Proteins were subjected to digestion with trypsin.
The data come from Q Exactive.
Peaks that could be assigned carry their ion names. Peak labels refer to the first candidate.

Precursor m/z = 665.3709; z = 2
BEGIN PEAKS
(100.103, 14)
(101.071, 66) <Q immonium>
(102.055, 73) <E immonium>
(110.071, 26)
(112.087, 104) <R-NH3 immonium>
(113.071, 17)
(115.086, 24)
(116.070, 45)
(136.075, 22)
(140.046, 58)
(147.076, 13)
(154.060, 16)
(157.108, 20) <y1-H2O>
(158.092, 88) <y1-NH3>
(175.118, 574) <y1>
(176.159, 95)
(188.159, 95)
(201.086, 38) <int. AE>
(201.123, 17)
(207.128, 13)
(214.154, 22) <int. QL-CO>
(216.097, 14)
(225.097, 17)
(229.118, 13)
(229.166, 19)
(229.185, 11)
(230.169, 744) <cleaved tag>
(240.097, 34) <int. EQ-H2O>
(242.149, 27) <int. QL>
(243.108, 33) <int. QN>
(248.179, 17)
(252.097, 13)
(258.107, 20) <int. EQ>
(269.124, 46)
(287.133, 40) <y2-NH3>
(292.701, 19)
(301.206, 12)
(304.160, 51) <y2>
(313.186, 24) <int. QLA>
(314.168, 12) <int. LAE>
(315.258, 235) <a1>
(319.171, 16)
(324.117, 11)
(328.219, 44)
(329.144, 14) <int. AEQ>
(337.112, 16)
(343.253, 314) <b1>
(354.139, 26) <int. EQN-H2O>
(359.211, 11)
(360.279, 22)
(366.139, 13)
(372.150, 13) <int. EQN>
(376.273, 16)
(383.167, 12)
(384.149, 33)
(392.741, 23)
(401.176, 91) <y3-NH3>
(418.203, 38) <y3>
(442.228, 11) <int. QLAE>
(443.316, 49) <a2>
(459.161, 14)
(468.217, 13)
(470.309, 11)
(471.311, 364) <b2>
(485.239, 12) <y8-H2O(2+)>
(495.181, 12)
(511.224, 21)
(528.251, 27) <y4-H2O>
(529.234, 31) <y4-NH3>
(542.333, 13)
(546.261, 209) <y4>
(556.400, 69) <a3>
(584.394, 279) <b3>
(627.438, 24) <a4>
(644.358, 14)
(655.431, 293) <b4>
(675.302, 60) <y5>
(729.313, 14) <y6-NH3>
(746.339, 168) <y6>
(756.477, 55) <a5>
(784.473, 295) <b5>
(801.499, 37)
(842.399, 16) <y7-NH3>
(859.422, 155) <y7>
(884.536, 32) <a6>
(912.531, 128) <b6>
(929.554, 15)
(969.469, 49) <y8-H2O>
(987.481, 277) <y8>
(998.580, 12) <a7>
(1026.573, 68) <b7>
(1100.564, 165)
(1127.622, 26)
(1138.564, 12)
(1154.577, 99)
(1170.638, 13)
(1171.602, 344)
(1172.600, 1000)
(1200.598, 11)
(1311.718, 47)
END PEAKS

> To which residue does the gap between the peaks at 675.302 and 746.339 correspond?
Spacing 71.037 -> alanine (A), residue mass 71.037.

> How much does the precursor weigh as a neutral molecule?
The neutral mass is 1328.727 Da, from (m/z − 1.00728) × 2.

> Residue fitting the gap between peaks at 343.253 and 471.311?
That is a gap of 128.058, so it matches glutamine (Q) (residue mass 128.059).

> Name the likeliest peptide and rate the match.
1) [TMT6plex]-LQLAEQNER (prob. 99%)